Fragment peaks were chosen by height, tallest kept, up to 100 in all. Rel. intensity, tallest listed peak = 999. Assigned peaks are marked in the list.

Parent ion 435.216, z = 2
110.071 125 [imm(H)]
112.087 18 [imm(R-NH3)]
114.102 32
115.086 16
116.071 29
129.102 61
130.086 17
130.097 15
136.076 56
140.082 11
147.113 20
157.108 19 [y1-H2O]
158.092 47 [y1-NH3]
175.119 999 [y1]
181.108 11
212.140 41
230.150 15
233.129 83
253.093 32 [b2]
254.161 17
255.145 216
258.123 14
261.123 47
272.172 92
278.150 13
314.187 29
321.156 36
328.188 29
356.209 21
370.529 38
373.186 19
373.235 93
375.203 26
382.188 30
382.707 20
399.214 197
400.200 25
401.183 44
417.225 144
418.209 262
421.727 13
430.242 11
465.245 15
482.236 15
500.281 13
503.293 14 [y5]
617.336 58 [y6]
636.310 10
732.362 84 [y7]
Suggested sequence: HDNSAIGR
Confidence: 99%
Chemical formula: C34H56N14O13 | Monoisotopic mass: 868.4151 Da | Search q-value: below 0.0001 | Protein: Rho guanine nucleotide exchange factor 12 (ARHGEF12, Q9NZN5) | Species: Homo sapiens | Order not fixed by the main ion series: S4-G7

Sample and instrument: Source organism: Homo sapiens. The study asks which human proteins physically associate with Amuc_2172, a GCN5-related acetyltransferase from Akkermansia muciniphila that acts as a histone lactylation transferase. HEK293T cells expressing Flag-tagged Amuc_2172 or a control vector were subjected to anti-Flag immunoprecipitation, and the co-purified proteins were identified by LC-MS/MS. Conditions of this sample: strain: HEK293T; material: cells; genotype: overexpression of Flag-tagged Amuc_2172; treatment: bait: Flag-Amuc_2172; extract: anti-Flag immunoprecipitation. Digestion: trypsin. Acquisition: HCD on Orbitrap Fusion Lumos.